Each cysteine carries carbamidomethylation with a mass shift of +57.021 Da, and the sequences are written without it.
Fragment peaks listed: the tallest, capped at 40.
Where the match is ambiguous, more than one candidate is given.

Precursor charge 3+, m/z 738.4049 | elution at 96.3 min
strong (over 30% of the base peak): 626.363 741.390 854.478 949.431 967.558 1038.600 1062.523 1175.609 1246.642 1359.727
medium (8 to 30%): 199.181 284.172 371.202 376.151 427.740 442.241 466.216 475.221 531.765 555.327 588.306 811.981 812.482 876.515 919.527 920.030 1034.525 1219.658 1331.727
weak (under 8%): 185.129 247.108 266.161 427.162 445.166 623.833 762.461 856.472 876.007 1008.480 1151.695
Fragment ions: 284.172 = y2, 371.202 = y3, 442.241 = y4, 555.327 = y5, 626.363 = y6, 741.390 = y7, 854.478 = y8, 427.740 = y8++, 967.558 = y9, 1038.600 = y10, 811.981 = y15++, 876.007 = y16++, 919.527 = y17++, 376.151 = b3, 949.431 = b8, 475.221 = b8++, 1062.523 = b9, 531.765 = b9++, 1175.609 = b10, 588.306 = b10++, 1246.642 = b11, 623.833 = b11++, 1359.727 = b12, 266.161 = y2-H2O, 445.166 = b4-H2O, 466.216 = b8-H2O++, 247.108 = a2, 1034.525 = a9, 1331.727 = a12, 185.129 = int LA, 812.482 = y15++ isotope, 920.030 = y17++ isotope
Interpretation: (-17.03)-QYTSQTTRLLALLDALASHK - 99%
Modified residues: cyclisation to pyroglutamate on the N-terminus
Formula: C98H161N27O31
Calculated mass: 2212.1852 Da
Protein: Protein virilizer homolog (VIRMA, Q69YN4)
Species: Homo sapiens

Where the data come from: Species sampled: Homo sapiens. Experimental condition: strain: U2OS; treatment: hydroxyurea; time: 24 h; extract: His10-SUMO-2 conjugate purification (denaturing). Enzyme used for proteolysis: trypsin. The technique used to fragment the peptides was HCD.